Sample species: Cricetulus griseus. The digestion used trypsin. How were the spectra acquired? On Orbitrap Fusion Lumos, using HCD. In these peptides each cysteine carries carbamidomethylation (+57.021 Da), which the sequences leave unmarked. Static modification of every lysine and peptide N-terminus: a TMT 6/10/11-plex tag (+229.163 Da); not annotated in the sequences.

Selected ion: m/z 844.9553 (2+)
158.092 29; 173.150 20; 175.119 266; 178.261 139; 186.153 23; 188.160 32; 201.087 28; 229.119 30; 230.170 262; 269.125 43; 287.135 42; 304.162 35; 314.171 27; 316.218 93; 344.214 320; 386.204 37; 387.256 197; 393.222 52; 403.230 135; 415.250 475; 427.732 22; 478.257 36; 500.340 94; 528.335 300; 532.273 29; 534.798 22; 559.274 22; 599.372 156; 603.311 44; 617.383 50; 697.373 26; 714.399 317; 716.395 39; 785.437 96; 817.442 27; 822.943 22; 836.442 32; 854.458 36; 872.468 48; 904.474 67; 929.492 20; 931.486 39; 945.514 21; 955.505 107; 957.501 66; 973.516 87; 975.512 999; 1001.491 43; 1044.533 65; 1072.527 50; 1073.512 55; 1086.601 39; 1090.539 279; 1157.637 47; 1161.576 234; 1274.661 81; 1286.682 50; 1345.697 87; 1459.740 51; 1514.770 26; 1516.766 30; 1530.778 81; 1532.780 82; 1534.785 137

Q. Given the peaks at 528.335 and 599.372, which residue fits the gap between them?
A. It works out to 71.037, which fits alanine (A) (residue mass 71.037).

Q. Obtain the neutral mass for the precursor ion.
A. From (m/z − 1.00728) × 2 we get 1687.896 Da.

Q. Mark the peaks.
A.
158.092 y1-NH3
175.119 y1
201.087 int. AE
229.119 int. EV
230.170 tag ion
287.135 y2-NH3
304.162 y2
314.171 int. LAE
316.218 a1
344.214 b1
386.204 y3-NH3
387.256 a2
403.230 y3
415.250 b2
500.340 a3
528.335 b3
532.273 y4
599.372 b4
603.311 y5
697.373 b5-NH3
714.399 b5
716.395 y6
785.437 b6
817.442 y7
836.442 prec-NH3^2
854.458 b7-H2O
872.468 b7
904.474 y8
955.505 b8-H2O
957.501 y9-H2O
973.516 b8
975.512 y9
1072.527 y10-H2O
1073.512 y10-NH3
1086.601 b9
1090.539 y10
1157.637 b10
1161.576 y11
1274.661 y12
1286.682 b11
1345.697 y13

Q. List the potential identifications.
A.
#1 NAIAN[Deamidated]ASTLAEVER (near certain, 99%)